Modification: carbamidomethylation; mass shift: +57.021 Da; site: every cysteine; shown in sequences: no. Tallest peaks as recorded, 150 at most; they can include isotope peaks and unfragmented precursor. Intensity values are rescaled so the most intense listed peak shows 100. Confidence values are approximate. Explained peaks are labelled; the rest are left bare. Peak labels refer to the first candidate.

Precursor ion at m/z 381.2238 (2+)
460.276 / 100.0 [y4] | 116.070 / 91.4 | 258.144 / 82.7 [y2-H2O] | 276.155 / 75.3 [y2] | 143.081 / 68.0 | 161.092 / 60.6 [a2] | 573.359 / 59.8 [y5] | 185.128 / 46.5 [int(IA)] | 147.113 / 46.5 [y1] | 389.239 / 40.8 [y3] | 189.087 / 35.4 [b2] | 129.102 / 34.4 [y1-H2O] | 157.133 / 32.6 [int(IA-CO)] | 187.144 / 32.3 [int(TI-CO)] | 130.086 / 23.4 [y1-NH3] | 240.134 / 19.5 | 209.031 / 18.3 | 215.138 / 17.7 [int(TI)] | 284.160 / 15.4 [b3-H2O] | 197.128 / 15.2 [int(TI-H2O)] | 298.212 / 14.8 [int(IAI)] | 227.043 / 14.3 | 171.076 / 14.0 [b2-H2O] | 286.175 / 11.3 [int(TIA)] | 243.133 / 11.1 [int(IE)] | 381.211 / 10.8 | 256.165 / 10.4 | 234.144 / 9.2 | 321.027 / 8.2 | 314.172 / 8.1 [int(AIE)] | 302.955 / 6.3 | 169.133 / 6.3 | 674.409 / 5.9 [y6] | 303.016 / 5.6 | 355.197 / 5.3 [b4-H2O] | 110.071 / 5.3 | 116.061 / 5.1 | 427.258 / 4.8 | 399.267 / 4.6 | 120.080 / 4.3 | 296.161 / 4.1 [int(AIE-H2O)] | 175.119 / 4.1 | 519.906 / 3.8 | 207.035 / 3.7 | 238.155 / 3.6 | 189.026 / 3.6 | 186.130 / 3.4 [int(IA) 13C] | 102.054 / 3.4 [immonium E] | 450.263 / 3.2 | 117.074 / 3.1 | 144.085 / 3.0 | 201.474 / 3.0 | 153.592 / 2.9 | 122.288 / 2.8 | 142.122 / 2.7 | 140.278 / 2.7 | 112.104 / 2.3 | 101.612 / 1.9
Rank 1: STIAIEK (firm)
PTMs: none; Formula: C33H60N8O12; Error: -0.0 ppm; Precursor neutral mass: 760.433 Da

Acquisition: Digestion protease: trypsin. Note that the instrument was Orbitrap Fusion Lumos.